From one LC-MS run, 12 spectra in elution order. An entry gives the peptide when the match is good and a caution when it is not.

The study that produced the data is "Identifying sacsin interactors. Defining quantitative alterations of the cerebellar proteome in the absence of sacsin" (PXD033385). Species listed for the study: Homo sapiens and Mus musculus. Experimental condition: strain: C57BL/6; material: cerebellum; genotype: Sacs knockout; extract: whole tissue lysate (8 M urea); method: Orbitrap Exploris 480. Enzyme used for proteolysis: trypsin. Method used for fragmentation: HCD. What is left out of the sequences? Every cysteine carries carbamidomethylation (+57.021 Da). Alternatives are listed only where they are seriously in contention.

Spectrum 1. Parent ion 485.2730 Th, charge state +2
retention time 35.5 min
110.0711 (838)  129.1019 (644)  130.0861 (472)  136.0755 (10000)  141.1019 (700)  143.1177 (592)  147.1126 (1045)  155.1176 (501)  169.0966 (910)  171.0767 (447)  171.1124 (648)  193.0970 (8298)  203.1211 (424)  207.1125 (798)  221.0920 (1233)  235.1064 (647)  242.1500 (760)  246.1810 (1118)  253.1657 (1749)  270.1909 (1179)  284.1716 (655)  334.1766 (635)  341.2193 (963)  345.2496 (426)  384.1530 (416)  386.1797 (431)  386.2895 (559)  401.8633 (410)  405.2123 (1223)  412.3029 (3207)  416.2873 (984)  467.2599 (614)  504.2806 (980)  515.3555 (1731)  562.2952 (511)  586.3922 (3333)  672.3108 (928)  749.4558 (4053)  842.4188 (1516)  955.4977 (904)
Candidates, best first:
- GYYAVAVVK 99%
Elemental formula: C47H72N10O12; Monoisotopic mass: 968.5331 Da; Order not shown by the fragments: G1-Y2
Peak identities: y1-H2O at 129.10, y1-NH3 at 130.09, immonium Y at 136.08, int. AV-CO at 143.12, y1 at 147.11, int. AV at 171.11, a2 at 193.10, int. YA-CO at 207.11, b2 at 221.09, int. YA at 235.11, int. AVA at 242.15, y2 at 246.18, int. YAV at 334.18, int. AVAV at 341.22, y3 at 345.25, b3 at 384.15, int. YAVA at 405.21, y4 at 416.29, y5 at 515.36, y6 at 586.39, y7 at 749.46

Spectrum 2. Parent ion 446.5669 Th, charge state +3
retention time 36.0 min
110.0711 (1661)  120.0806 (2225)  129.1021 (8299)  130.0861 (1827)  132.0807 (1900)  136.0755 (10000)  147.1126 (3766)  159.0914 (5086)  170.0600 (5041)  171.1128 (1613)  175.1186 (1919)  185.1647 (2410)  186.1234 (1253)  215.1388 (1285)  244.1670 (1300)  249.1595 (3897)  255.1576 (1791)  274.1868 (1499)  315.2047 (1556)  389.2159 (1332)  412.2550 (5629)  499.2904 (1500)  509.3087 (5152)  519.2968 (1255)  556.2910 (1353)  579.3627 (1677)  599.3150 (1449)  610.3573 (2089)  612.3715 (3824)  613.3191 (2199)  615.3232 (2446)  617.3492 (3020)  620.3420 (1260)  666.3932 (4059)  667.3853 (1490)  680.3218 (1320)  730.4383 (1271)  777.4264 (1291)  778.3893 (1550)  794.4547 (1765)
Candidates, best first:
- WEEVQSYIRK 90%
Elemental formula: C61H92N16O18; Monoisotopic mass: 1336.6776 Da; Order not shown by the fragments: W1-V4, Y7-R9
Peak identities: y1-H2O at 129.10, y1-NH3 at 130.09, immonium Y at 136.08, y1 at 147.11, immonium W at 159.09, y6-NH3++ at 389.22, y4 at 579.36, y5 at 666.39, y6-NH3 at 777.43, y6 at 794.45

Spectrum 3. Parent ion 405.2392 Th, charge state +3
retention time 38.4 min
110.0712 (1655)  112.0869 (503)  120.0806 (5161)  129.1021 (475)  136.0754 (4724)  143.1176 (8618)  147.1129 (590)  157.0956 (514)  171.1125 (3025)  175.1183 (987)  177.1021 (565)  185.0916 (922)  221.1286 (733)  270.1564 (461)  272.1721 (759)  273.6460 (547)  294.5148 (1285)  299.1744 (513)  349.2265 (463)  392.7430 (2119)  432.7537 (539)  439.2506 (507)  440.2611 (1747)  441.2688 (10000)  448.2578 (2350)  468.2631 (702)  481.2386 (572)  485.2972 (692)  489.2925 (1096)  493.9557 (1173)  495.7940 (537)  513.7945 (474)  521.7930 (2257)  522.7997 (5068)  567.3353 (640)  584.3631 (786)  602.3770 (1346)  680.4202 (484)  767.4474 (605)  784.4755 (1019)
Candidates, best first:
- QQEIILWRK 90%
Elemental formula: C56H92N16O14; Monoisotopic mass: 1212.6979 Da; Order not shown by the fragments: Q1-I5, W7-R8
Peak identities: immonium R-NH3 at 112.09, y1-H2O at 129.10, y1 at 147.11, b4-H2O at 481.24, y3 at 489.29, y4-H2O at 584.36, y4 at 602.38

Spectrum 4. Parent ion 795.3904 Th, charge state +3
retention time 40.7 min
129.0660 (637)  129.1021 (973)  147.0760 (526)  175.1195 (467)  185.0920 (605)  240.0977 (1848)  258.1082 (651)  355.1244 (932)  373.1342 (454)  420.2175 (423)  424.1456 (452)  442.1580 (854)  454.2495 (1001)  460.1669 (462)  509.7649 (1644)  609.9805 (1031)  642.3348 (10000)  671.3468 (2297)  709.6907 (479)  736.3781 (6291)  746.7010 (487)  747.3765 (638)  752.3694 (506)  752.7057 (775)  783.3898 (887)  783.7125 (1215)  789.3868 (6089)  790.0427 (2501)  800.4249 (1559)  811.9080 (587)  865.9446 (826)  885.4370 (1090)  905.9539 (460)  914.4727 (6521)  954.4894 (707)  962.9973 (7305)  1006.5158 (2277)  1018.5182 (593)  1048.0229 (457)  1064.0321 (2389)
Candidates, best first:
- EQDSPPMKPGALDAIREETGSR 90%
Elemental formula: C98H162N30O37S; Monoisotopic mass: 2383.1438 Da; Order not shown by the fragments: P9-D13, A14-E18, T19-S21
Peak identities: int. GA at 129.07, y1 at 175.12, int. SP at 185.09, b2-H2O at 240.10, b2 at 258.11, b3-H2O at 355.12, b3 at 373.13, y4 at 420.22, b4-H2O at 442.16, int. PPMK at 454.25, b4 at 460.17, y9++ at 509.76, y19+++ at 671.35, y20+++ at 709.69, y14++ at 736.38, y21+++ at 752.37, y21+++ isotope at 752.71, precursor-H2O+++ at 789.39, y15++ at 800.42, y16++ at 865.94, y17-NH3++ at 905.95, y17++ at 914.47, y18-NH3++ at 954.49, y18++ at 963.00, y19++ at 1006.52, y9 at 1018.52, y20++ at 1064.03

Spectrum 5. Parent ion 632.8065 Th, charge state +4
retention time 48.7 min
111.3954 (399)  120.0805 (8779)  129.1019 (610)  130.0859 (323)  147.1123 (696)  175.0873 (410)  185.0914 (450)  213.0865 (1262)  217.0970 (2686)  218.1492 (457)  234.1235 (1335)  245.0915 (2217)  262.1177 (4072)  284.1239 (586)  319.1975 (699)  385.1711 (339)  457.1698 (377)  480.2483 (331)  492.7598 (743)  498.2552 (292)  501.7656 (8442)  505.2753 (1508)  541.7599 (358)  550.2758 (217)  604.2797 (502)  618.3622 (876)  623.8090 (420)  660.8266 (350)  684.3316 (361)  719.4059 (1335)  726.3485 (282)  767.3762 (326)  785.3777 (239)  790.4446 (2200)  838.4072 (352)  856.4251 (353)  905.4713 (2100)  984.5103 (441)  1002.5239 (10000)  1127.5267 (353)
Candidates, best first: unknown
A peptide near this m/z would explain some peaks: FNPDATIWTAK (2+, m/z 632.32): y1 at 147.11, y2 at 218.15, b2 at 262.12, y3 at 319.20, y4 at 505.28, y5 at 618.36, y6 at 719.41, y7 at 790.44, y8 at 905.47, y9 at 1002.52

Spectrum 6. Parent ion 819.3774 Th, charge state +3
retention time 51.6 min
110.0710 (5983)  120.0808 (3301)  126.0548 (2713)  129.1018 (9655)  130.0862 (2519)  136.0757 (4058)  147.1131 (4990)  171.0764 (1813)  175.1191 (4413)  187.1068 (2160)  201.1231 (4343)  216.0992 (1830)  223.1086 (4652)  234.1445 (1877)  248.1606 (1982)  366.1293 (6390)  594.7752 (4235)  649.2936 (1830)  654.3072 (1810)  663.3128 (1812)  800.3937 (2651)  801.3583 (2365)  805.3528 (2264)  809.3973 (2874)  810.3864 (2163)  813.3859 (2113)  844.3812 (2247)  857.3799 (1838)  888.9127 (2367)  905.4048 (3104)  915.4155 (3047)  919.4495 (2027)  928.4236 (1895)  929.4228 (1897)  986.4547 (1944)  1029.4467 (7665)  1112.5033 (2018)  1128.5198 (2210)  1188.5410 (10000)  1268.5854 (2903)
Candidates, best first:
- RGNAGDCLANPAAPWGQGIDMER 90%
Elemental formula: C101H158N34O34S2; Monoisotopic mass: 2455.1121 Da; Order not shown by the fragments: R1-L8, P11-A13, P14-W15, G16-G18, I19-E22
Peak identities: y1 at 175.12, y10++ at 594.78, y5 at 663.31, precursor-H2O+++ at 813.39, b8 at 844.38, b18-NH3++ at 888.91, y8 at 905.40, b9 at 915.42, b10 at 1029.45, y10 at 1188.54, b13 at 1268.59

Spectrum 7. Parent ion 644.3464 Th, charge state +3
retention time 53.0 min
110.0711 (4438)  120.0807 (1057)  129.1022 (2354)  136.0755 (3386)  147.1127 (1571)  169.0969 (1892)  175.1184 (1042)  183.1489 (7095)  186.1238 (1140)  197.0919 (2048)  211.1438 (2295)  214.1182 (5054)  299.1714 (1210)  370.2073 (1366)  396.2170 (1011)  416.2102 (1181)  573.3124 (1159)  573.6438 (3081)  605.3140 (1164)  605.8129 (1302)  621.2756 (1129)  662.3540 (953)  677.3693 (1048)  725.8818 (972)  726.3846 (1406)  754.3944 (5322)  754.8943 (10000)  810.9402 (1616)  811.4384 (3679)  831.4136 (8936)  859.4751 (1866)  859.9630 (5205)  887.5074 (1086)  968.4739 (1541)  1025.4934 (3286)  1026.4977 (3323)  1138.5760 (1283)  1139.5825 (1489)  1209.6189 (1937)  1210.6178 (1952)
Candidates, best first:
- VNPLGGAIALGHPLGCTGAR 99%
Elemental formula: C83H139N27O24S; Monoisotopic mass: 1930.0207 Da; Order not shown by the fragments: V1-N2, G6-I8, P13-L14, G15-A19
Peak identities: immonium H at 110.07, y1 at 175.12, int. PL-CO at 183.15, a2 at 186.12, b2-NH3 at 197.09, int. PL at 211.14, b2 at 214.12, int. LGGA at 299.17, y8++ at 416.21, y18+++ at 573.31, y12++ at 605.31, y12++ isotope at 605.81, y6 at 621.28, y15++ at 725.88, y15++ isotope at 726.38, y16++ at 754.39, y17++ at 810.94, y8 at 831.41, y9 at 968.47, y10 at 1025.49, y10 isotope at 1026.50, y11 at 1138.58, y11 isotope at 1139.58, y12 at 1209.62, y12 isotope at 1210.62

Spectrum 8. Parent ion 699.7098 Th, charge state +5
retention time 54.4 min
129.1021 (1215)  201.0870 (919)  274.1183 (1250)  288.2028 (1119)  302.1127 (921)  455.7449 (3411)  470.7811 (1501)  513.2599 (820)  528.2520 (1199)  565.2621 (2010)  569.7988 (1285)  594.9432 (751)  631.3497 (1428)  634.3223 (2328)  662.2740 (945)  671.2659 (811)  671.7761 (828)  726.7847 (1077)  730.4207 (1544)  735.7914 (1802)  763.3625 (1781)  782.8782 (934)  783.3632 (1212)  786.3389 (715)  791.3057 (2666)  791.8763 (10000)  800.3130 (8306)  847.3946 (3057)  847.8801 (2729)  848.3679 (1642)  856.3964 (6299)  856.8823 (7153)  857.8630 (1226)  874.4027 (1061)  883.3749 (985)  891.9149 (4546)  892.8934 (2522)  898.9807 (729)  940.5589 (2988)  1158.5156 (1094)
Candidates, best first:
- EAGHGPGKDEM[+15.9949]TDEELAEGEEEIDHAERELR 90%
Elemental formula: C141H220N42O60S; Monoisotopic mass: 3493.5176 Da; Order not shown by the fragments: E1-A2, G3-D13, H25-E29, L30-R31
Peak identities: b2 at 201.09, y2 at 288.20, y7++ at 455.74, y8++ at 513.26, y13+++ at 528.25, y9++ at 569.80, y15+++ at 594.94, y10++ at 634.32, b13++ at 671.27, b14-H2O++ at 726.78, b14++ at 735.79, y12++ at 763.36, y13-H2O++ at 782.88, y13-NH3++ at 783.36, b15-H2O++ at 791.31, y13++ at 791.88, b15++ at 800.31, y14-H2O++ at 847.39, y14-NH3++ at 847.88, y14++ at 856.40, b17-H2O++ at 883.37, y15++ at 891.91

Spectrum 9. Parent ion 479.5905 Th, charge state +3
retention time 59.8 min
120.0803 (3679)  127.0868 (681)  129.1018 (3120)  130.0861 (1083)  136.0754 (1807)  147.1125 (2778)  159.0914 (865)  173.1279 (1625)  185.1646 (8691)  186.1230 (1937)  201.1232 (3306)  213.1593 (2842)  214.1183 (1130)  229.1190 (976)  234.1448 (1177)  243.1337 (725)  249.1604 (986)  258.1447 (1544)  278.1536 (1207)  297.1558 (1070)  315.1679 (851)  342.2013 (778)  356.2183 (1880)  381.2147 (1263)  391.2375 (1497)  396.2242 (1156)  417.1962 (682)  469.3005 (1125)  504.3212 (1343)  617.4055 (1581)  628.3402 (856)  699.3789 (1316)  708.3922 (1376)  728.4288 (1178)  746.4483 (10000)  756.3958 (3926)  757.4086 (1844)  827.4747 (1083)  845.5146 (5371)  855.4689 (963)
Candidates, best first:
- NVTVTDVDIVFSK 99%
Elemental formula: C64H105N15O22; Monoisotopic mass: 1435.7559 Da; Order not shown by the fragments: N1-V2, V4-V7, D8-V10
Peak identities: immonium F at 120.08, y1-H2O at 129.10, y1-NH3 at 130.09, y1 at 147.11, a2 at 186.12, b2 at 214.12, y2 at 234.14, b3-H2O at 297.16, b3 at 315.17, y3 at 381.21, b4-H2O at 396.22, int. TVTD at 417.20, y6 at 708.39
Apparently also in the isolation window: IVEILLMK (2+, m/z 479.80): b2 at 213.16, y2 at 278.15, b3 at 342.20, y3 at 391.24, y4 at 504.32, y5 at 617.41, y6 at 746.45, y7 at 845.51

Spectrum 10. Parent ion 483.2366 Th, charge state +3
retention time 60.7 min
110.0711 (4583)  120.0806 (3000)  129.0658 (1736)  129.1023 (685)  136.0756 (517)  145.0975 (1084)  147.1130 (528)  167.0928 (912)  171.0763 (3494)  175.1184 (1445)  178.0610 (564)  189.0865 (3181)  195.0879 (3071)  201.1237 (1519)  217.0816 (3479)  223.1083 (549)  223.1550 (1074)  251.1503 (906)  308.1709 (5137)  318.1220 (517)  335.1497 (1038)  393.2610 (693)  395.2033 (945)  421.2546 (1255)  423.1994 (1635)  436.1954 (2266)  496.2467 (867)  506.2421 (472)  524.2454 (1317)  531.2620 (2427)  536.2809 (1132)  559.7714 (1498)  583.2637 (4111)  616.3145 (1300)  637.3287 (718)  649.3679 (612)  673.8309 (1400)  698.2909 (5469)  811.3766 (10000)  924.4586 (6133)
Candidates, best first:
- TDLGHILDFTCR 99%
Elemental formula: C62H98N18O20S; Monoisotopic mass: 1446.6925 Da; Order not shown by the fragments: none
Peak identities: immonium H at 110.07, immonium F at 120.08, int. GH-CO at 167.09, y1 at 175.12, a2 at 189.09, int. GH at 195.09, b2 at 217.08, int. HI-CO at 223.16, int. HI at 251.15, int. LGH at 308.17, y2-NH3 at 318.12, y2 at 335.15, int. LGHI at 421.25, int. DLGH at 423.20, y3 at 436.20, a5 at 496.25, b5 at 524.25, y8++ at 531.26, y9++ at 559.77, y4 at 583.26, y10++ at 616.31, b6 at 637.33, y11++ at 673.83, y5 at 698.29, y6 at 811.38, y7 at 924.46

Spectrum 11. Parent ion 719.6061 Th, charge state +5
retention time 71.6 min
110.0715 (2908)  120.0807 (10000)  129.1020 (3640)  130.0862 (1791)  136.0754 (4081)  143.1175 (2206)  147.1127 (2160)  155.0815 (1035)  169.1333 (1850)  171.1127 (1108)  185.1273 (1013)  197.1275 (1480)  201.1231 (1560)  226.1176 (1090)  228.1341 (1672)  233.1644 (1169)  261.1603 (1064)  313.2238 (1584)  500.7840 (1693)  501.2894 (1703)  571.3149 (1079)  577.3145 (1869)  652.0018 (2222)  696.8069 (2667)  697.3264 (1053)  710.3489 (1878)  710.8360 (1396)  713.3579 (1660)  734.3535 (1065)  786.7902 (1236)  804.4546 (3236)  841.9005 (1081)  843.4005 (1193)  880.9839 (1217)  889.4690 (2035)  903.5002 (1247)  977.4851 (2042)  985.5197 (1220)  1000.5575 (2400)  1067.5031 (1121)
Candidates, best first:
- IGGIGTVPVGRVETGILRPGM[+15.9949]VVTFAPVNITTEVK 60%
Peak identities: immonium F at 120.08, y1-H2O at 129.10, y1-NH3 at 130.09, a2 at 143.12, y1 at 147.11, b2 at 171.11, b3 at 228.13, y9++ at 500.78, y9++ isotope at 501.29, y5 at 577.31, y7 at 804.45, y8 at 903.50, y9 at 1000.56

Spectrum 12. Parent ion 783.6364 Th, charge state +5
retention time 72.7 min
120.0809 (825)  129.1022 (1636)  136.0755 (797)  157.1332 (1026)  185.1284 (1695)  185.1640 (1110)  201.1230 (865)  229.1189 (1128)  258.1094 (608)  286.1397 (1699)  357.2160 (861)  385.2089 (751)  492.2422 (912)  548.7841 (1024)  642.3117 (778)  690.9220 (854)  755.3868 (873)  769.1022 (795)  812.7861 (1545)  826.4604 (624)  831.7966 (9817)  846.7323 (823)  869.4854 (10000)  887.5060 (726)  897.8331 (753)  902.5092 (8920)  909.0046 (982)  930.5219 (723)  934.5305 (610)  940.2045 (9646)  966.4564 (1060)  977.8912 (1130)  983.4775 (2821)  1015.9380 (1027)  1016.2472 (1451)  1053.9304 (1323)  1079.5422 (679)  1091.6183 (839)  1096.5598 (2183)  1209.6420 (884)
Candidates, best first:
- IDGVEQLNNILVIGMTNRPDLIDEALLRPGRLEVK 90%
Elemental formula: C171H293N49O53S; Monoisotopic mass: 3913.1459 Da; Order not shown by the fragments: I1-D2, E5-Q6, T16-D23, E24-K35
Peak identities: y1-H2O at 129.10, int. AL-CO at 157.13, int. AL at 185.13, a2 at 201.12, b2 at 229.12, int. EQ at 258.11, b3 at 286.14, y3-H2O at 357.22, b4 at 385.21, b6 at 642.31, y12++ at 690.92, b7 at 755.39, y20+++ at 769.10, y21+++ at 812.79, y22+++ at 831.80, y23+++ at 869.49, y24+++ at 902.51, y25+++ at 940.20, b9-NH3 at 966.46, y26+++ at 977.89, b9 at 983.48, y28+++ at 1053.93, b10-NH3 at 1079.54, y29+++ at 1091.62, b10 at 1096.56, b11 at 1209.64